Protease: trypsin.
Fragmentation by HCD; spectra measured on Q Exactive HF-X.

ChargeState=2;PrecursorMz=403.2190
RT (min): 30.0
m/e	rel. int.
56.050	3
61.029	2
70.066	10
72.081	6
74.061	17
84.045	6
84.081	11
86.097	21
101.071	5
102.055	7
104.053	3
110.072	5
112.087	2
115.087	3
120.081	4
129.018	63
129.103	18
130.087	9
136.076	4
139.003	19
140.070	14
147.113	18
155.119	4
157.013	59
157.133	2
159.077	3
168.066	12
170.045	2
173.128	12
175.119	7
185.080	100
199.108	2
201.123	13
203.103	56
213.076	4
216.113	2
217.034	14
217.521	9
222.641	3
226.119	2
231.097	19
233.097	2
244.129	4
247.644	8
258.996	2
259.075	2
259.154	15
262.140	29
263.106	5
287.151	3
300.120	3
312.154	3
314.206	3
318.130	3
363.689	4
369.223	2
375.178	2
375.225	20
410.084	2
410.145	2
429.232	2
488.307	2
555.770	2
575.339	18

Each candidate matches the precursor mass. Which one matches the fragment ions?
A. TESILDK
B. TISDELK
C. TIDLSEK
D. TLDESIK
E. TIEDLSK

Candidate A.

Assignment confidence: 99%
Fragment matches: 74.061 -> a1, 84.045 -> E-H2O immonium, 84.081 -> K-NH3 immonium, 86.097 -> L/I immonium, 102.055 -> E immonium, 129.103 -> y1-H2O, 130.087 -> y1-NH3, 147.113 -> y1, 203.103 -> a2, 231.097 -> b2, 244.129 -> y2-H2O, 262.140 -> y2, 300.120 -> b3-H2O, 314.206 -> internal SIL, 318.130 -> b3, 375.225 -> y3, 429.232 -> internal SILD, 488.307 -> y4, 575.339 -> y5